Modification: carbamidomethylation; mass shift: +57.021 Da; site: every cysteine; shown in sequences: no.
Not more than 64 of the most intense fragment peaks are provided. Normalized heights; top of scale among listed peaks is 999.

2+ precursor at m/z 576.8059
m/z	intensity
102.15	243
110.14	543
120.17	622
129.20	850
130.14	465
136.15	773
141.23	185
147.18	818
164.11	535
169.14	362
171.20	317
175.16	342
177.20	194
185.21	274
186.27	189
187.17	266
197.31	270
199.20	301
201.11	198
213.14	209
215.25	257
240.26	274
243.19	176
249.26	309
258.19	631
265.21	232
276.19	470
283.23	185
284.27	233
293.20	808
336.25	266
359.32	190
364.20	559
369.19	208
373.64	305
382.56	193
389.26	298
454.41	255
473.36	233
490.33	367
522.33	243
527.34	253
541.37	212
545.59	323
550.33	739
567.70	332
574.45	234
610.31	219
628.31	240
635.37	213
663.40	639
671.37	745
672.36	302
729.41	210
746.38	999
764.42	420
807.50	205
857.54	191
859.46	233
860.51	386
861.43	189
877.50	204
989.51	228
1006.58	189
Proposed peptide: [Delta:H(2)C(2)]-HEAWITLEK (prob. 80%); alternatively another sequence or form (prob. 20%)
Fragment ions:
ion	m/z
imm(H)	110.14
y1-H2O	129.20
a1	136.15
y1	147.18
b1	164.11
a2	265.21
y2	276.19
b2	293.20
a3	336.25
b3	364.20
y3	389.26
y4	490.33
a4	522.33
b4	550.33
precursor-H2O^2	567.70
a5	635.37
b5	663.40
b6-H2O	746.38
b6	764.42
b7-H2O	859.46
y7	860.51
y7+i	861.43
b7	877.50
y8	989.51
b8	1006.58

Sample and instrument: The sample derives from Salmonella phage SPN3US. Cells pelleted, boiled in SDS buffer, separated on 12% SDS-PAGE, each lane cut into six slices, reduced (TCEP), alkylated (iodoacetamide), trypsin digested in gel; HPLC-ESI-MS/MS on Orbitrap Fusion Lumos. Sample details: material: cells; medium: M9CA medium with glucose. Proteolysis: trypsin. The instrument in this experiment was Orbitrap Fusion Lumos. MS2 resolution: low (0.5 m/z tolerance).